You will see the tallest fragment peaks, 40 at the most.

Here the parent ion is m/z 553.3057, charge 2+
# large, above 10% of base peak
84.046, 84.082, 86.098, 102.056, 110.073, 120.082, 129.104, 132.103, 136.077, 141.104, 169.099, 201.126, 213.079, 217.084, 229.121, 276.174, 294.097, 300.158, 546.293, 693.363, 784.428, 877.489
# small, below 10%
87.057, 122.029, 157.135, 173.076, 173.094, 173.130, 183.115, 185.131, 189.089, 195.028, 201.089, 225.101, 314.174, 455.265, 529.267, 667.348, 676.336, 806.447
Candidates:
1. VEALFKGDNL 99%
Chemical formula: C50H80N12O16
Calculated mass: 1104.5815 Da
Intensity explained: 70%
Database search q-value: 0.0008
Protein match: La-related protein 4B (LARP4B, Q92615)
Organism: Homo sapiens
Precursor neutral mass: 1104.597 Da
Residues the ladder does not order: V1-E2, K6-N9
Annotation: 84.05 (Imm-E-H2O), 84.08 (Imm-K-NH3), 86.10 (Imm-L/I), 87.06 (Imm-N), 102.06 (Imm-E), 120.08 (Imm-F), 132.10 (y1), 157.14 (internal-AL-CO), 173.09 (internal-EA-CO), 185.13 (internal-AL), 201.09 (internal-EA), 201.13 (a2), 229.12 (b2), 276.17 (internal-FK), 300.16 (b3), 314.17 (internal-EAL), 529.27 (y5-NH3), 546.29 (y5), 676.34 (y6-NH3), 693.36 (y6), 806.45 (y7), 877.49 (y8)

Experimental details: The biological material was derived from Homo sapiens. Conditions of this sample: strain: HAP1; material: cultured cells; extract: HLA class I immunopeptides (W6/32 immunoprecipitation). The spectra come from peptides that were not subjected to protease digestion. The instrument in this experiment was Q Exactive HF; ions were fragmented by HCD.